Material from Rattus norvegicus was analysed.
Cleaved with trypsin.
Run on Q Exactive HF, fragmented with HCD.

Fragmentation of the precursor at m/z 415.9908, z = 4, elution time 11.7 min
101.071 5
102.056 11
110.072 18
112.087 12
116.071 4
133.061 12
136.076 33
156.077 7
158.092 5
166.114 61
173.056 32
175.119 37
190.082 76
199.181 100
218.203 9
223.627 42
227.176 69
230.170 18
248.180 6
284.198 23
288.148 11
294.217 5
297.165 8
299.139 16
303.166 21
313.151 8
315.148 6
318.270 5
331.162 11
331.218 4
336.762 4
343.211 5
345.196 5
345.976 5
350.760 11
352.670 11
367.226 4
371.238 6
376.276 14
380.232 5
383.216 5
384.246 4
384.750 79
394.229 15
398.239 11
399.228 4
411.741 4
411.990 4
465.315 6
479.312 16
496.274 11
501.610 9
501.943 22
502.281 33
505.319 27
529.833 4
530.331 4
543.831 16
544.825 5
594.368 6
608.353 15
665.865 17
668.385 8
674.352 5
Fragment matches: y1+ (175.119) | y2+ (331.218) | y2++ (166.114) | y3++ (223.627) | y4++ (288.148) | y5++ (352.670) | b1++ (294.217) | b2++ (350.760) | b4++ (479.312) | b5++ (543.831) | b6++ (608.353) | b7++ (665.865) | y1-NH3+ (158.092) | immonium Q (101.071) | immonium E (102.056) | immonium R-NH3 (112.087) | intact tag (230.170)
Suggested sequence: [TMT6plex]-K[TMT6plex]LQEEEDRR
Assignment confidence: near certain, 99%
PTMs: a TMT 6/10/11-plex tag on the N-terminus and a TMT 6/10/11-plex tag on K1; Calculated mass: 1659.9310 Da; Mass error: +1.9 ppm; Matched intensity: 28%; Backbone bonds with an ion: 7 of 8; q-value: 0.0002; Neutral mass: 1659.934 Da; Order not fixed by the main ion series: Q3-E4